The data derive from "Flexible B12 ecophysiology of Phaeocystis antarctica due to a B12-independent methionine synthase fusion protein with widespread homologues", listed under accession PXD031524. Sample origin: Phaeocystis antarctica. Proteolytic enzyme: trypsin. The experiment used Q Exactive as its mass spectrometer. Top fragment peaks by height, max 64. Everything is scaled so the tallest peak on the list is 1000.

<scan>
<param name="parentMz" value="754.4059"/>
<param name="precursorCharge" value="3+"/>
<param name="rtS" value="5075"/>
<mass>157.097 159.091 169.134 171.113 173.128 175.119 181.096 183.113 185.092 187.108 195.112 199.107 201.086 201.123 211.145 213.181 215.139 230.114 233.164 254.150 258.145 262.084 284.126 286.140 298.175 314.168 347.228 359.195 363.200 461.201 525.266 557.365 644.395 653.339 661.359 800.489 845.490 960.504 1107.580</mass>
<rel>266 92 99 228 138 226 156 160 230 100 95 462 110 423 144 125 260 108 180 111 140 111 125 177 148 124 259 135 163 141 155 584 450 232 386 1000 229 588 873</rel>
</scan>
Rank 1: SGITTTPGTFVDGNIGVSPITVK
Match probability: 90%
PTMs: none
Formula: C100H165N25O34
Monoisotopic mass: 2260.1951 Da
Mass error: +0.4 ppm
Explained intensity: 28%
Backbone bonds with an ion: 6 of 22
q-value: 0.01
Neutral mass: 2260.196 Da
Residues the ladder does not order: S1-I3, T5-I15, G16-V17, P19-I20, T21-K23
Peak annotations: 258.145 b3, 298.175 int(SPI), 347.228 y3, 359.195 b4, 557.365 y5, 644.395 y6, 800.489 y8